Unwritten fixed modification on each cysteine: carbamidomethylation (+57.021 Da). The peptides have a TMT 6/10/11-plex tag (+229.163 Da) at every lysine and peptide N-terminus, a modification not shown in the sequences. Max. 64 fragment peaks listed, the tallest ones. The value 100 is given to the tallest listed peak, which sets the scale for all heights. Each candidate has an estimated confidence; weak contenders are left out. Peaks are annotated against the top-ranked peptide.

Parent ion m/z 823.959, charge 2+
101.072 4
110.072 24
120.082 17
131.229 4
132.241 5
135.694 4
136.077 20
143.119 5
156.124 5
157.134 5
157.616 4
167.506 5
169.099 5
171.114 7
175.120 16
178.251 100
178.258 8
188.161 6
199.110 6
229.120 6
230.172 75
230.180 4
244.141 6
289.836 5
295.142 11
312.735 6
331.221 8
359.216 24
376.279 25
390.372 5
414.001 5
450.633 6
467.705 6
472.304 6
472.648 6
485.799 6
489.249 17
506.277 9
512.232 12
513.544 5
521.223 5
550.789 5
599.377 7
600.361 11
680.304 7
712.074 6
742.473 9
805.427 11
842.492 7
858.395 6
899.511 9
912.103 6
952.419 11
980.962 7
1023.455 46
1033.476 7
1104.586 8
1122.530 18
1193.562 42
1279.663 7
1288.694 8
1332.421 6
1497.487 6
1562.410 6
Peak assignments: y1 = 175.120, cleaved tag = 230.172, a1 = 331.221, b1 = 359.216, b2 = 472.304, y3-NH3 = 489.249, y3 = 506.277, b4 = 600.361, y6 = 805.427, b6 = 842.492, b7 = 899.511, y9 = 1104.586, y11 = 1288.694
Putative peptide: EIAGIEGIEW(+31.99)IR [probable, 85%]
Modified residues: dioxidation on W10
Theoretical neutral mass: 1645.8878 Da
Share of listed intensity explained: 27%
Bonds covered: 8 of 11
Organism: Desulfitobacterium hafniense
Residues the ladder does not order: I5-E6, I8-E9, W10-I11

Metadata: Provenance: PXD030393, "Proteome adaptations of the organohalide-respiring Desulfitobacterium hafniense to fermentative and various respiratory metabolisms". Organism(s): Desulfitobacterium hafniense DCB-2. Cell pellets sonicated, SDS-solubilised, FASP digestion with Lys-C/trypsin, TMT10plex labelling, pooled, OFF-Gel fractionation into 12 fractions; nano RP C18 LC on Orbitrap Fusion Lumos, top-speed DDA with HCD. The sample: strain: DCB-2; material: cells; extract: OFF-Gel peptide fraction; fraction: 01. The enzyme used for digestion was trypsin. Acquisition details: instrument Orbitrap Fusion Lumos, fragmentation HCD.